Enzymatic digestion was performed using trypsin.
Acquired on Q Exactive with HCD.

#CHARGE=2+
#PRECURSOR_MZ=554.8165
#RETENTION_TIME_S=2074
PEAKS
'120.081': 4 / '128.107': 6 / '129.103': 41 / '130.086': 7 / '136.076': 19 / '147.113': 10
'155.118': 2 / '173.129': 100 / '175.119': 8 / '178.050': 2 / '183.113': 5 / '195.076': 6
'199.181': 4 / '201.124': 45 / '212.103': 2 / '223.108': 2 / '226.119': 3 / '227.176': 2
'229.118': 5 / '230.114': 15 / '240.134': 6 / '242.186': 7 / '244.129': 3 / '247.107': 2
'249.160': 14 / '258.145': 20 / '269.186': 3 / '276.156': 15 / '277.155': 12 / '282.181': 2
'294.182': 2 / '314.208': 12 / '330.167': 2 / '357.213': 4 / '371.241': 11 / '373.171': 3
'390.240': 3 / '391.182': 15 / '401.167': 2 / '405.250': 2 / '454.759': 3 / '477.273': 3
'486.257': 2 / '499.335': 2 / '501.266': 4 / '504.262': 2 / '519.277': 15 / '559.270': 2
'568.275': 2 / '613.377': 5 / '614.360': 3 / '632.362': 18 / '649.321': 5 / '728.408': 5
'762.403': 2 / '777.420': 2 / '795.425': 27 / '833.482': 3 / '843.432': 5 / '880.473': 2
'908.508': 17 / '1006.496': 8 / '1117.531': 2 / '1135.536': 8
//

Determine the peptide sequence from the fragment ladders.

From precursor m/z 554.8165 and charge 2+, the neutral mass comes to 1107.618 Da.

Take water plus a proton (19.018) as the start and read the y series from the C-terminus:
y1 147.113: +128.095 = K
y2 276.156: +129.043 = E
y3 391.182: +115.026 = D
y4 519.277: +128.095 = K
y5 632.362: +113.085 = L/I
y6 795.425: +163.063 = Y
y7 908.508: +113.083 = L/I
Delta mass, final y ion to intact peptide (MH+): 200.12 = a mass that would fit L/I + S, or T + V

The b series goes from the N-terminus, and its starting value is a proton (1.007):
b2 201.124: +200.117 = a mass that would fit L/I + S, or T + V
b3 314.208: +113.084 = L/I
b4 477.273: +163.065 = Y
b(n) 833.482: +356.209 = unidentified residues
Interval from the last b ion to the full peptide (MH+ less H2O): 257.13 = a mass that would fit A + W, or E + K, or R + T

That gives [gap 200.117]LYLKDEK; these steps do not settle the rest. L stands for leucine or isoleucine, which have the same mass.

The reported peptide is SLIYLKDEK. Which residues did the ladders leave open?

Gap 200.117 -> SL (200.116)
The whole peptide comes to 1107.618 Da, against 1107.618 measured.

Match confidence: 99%
Interpreted peaks:
129.103,y1-H2O+
130.086,y1-NH3+
136.076,imm Y
147.113,y1+
173.129,a2+
183.113,b2-H2O+
199.181,int. LI-CO
201.124,b2+
227.176,int. LI
242.186,int. LK
244.129,int. KD
249.160,int. IY-CO
258.145,y2-H2O+
276.156,y2+
277.155,int. IY
314.208,b3+
357.213,int. LKD
373.171,y3-H2O+
390.240,int. LIY
391.182,y3+
405.250,int. YLK
454.759,y7++
477.273,b4+
486.257,int. LKDE
501.266,y4-H2O+
519.277,y4+
632.362,y5+
777.420,y6-H2O+
795.425,y6+
833.482,b7+
908.508,y7+